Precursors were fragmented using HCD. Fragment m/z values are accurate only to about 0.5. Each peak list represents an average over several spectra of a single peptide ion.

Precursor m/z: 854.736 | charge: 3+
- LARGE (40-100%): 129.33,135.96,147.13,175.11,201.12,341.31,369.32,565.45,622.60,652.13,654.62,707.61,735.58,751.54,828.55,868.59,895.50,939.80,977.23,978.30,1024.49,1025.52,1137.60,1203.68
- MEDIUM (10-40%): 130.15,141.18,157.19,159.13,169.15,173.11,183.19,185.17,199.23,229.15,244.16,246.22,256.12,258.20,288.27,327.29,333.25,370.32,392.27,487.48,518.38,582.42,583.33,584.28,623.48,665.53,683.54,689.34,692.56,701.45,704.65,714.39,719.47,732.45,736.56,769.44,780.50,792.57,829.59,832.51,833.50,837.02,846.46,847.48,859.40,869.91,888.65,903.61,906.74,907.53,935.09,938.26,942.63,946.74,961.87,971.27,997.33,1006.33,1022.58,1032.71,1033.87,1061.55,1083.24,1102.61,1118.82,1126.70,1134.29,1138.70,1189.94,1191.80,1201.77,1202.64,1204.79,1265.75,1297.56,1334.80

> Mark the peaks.
y1 = 147.13 | y2 = 333.25 | y4 = 518.38 | y5 = 665.53 | y6 = 780.50 | y7 = 895.50 | y8 = 1024.49 | y9 = 1137.60 | y10 = 1297.56 | y13^2 = 828.55 | y16^2 = 971.27 | y21^2 = 1203.68 | b2^2 = 135.96 | b3 = 369.32 | b3^2 = 185.17 | b5 = 565.45 | b6 = 622.60 | b7 = 735.58 | b8 = 792.57 | b10 = 1022.58 | b12 = 1265.75 | a3 = 341.31 | immonium W = 159.13 | b3+i = 370.32 | b7+i = 736.56 | y8+i = 1025.52 | y9+i = 1138.70

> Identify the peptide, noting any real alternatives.
RIVPVGLGDDDQC(cam)IEDDFNAWK
Chance of being right: 0.99
Competing matches: none

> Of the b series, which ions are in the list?
b2, b3, b5, b6, b7, b8, b10 and b12.

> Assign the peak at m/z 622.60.
The peak at m/z 622.60 belongs to b6, i.e. the first 6 residues (RIVPVG), charge 1+.

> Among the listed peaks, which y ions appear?
y1, y2, y4, y5, y6, y7, y8, y9, y10, y13, y16 and y21.